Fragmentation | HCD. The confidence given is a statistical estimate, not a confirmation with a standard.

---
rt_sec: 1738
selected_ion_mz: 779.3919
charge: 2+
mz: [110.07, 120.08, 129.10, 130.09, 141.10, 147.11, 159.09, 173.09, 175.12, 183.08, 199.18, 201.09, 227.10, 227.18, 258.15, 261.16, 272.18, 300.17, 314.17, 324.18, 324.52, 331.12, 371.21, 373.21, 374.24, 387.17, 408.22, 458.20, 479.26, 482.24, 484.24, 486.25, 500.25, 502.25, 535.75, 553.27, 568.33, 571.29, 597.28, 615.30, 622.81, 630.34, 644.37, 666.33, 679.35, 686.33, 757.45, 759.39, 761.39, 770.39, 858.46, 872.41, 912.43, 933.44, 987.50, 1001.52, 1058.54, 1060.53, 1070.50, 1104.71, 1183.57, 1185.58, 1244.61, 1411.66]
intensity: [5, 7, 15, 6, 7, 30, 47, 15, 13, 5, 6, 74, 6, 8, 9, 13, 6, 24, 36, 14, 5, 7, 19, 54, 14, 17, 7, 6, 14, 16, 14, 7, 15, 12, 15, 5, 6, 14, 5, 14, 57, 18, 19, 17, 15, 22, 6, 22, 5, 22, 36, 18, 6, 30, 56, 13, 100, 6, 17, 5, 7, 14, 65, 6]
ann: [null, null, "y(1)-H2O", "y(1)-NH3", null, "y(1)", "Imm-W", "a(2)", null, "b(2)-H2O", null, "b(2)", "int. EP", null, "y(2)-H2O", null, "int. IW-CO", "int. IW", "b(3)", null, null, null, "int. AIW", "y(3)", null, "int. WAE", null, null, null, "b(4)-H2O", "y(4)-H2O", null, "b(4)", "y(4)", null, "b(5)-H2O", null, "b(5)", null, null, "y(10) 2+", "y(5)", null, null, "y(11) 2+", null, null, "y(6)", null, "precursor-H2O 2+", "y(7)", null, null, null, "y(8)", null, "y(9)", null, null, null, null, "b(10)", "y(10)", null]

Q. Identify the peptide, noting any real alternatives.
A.
1. EAIWAEVEKEPEK | near certain

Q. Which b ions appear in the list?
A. b2, b3, b4, b5 and b10.